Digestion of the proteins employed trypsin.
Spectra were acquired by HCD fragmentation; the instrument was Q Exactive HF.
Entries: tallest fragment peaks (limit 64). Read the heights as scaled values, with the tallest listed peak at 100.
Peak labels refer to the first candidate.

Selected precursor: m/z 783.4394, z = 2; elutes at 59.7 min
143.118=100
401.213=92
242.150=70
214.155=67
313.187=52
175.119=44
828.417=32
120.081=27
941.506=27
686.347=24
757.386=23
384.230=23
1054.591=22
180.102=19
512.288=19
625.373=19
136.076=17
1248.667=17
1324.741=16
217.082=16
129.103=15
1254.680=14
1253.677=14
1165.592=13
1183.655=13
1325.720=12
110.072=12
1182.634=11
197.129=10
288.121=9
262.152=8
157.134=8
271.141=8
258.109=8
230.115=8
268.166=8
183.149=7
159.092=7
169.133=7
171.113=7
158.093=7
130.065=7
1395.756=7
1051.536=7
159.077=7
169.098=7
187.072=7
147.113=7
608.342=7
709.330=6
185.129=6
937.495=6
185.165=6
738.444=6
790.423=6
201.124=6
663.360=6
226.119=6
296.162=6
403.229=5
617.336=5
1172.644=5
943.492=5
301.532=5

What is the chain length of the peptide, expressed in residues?
It contains 15 residues.

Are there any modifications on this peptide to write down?
Yes. Mods: carbamidomethylation on the N-terminus.

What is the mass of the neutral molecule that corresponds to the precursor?
By the relation M = (m/z − 1.00728) × 2, M is 1564.864 Da.

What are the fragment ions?
175.119 -> y1 | 401.213 -> y3 | 686.347 -> y6 | 757.386 -> y7 | 828.417 -> y8 | 941.506 -> y9 | 1054.591 -> y10 | 1182.634 -> y11 | 1253.677 -> y12 | 1324.741 -> y13 | 1395.756 -> y14 | 171.113 -> b1 | 242.150 -> b2 | 313.187 -> b3 | 384.230 -> b4 | 512.288 -> b5 | 625.373 -> b6 | 738.444 -> b7 | 158.093 -> y1-NH3 | 608.342 -> b6-NH3 | 143.118 -> a1 | 214.155 -> a2 | 157.134 -> internal LA-CO | 185.129 -> internal LA | 271.141 -> internal AAQ | 1254.680 -> y12 isotope

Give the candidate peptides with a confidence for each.
[+57.0215]-LAAAQLLAAGLDPER
P(correct): 85%
Runners-up: -

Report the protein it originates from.
Tryptophan--tRNA ligase (trpS, A0ABY6IDD5), residues 65 to 79.

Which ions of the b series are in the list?
b1, b2, b3, b4, b5, b6 and b7.